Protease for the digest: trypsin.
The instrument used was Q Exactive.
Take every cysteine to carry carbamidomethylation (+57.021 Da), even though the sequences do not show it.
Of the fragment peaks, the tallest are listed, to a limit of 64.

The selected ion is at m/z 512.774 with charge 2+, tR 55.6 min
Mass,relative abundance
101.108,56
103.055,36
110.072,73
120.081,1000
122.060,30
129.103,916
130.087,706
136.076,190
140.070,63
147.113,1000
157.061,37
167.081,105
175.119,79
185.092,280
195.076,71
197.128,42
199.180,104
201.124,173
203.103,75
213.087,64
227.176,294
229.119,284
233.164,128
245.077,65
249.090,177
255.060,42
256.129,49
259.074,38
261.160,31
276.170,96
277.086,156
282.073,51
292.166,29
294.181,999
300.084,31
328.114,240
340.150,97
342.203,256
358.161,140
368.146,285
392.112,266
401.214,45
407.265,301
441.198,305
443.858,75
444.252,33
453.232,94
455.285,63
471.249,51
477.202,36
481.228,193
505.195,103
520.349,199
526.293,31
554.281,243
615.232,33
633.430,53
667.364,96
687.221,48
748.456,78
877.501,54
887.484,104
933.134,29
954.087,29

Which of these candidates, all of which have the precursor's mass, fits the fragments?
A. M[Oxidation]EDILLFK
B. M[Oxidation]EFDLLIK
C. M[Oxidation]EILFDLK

M[Oxidation]EDILLFK, labeled A. Counting the matched b and y ions gives 10 for A, 4 for B and 4 for C.

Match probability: 99%
Identified fragments:
147.113	y1
120.081	F immonium
294.181	y2
129.103	y1-H2O
130.087	y1-NH3
441.198	b4-CH4SO
407.265	y3
227.176	int. IL
229.119	int. DI
392.112	b3
342.203	int. DIL
554.281	b5-CH4SO
328.114	b3-CH4SO
520.349	y4
249.090	a2
201.124	int. DI-CO
277.086	b2
358.161	int. EDI
233.164	int. LF-CO
199.180	int. IL-CO
505.195	b4
340.150	int. EDI-H2O
667.364	b6-CH4SO
276.170	y2-H2O
748.456	y6
245.077	int. ED
213.087	b2-CH4SO
455.285	int. DILL
101.108	K immonium
877.501	y7
633.430	y5
259.074	b2-H2O
477.202	a4
261.160	int. LF